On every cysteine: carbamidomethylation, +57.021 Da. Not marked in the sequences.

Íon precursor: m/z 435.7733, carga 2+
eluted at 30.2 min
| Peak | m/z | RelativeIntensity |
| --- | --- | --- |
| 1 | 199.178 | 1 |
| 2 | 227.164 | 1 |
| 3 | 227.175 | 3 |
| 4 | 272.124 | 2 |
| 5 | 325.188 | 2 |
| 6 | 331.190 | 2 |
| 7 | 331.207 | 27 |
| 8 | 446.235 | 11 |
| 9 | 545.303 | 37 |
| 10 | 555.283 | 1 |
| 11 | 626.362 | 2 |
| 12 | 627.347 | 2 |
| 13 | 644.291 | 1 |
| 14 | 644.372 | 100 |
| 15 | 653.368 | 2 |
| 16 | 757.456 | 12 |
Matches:
1) LIVVDGVR (confidence 99%)
Bonds covered: 5 of 7 | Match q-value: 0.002 | Organism: Caulobacter vibrioides | Observed mass: 869.532 Da | Specificity: one end was not made by the enzyme | Stretches of unproven order: G6-R8
Matched peaks:
644.37 y6
545.30 y5
331.21 y3
757.46 y7
446.24 y4
227.18 b2
272.12 int. VDG
626.36 y6-H2O
627.35 y6-NH3
199.18 a2

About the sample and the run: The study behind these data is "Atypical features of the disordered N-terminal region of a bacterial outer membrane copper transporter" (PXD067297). The analysed material came from Caulobacter vibrioides NA1000. Proteolysis was carried out with trypsin. Measurements were performed with timsTOF Pro as the instrument.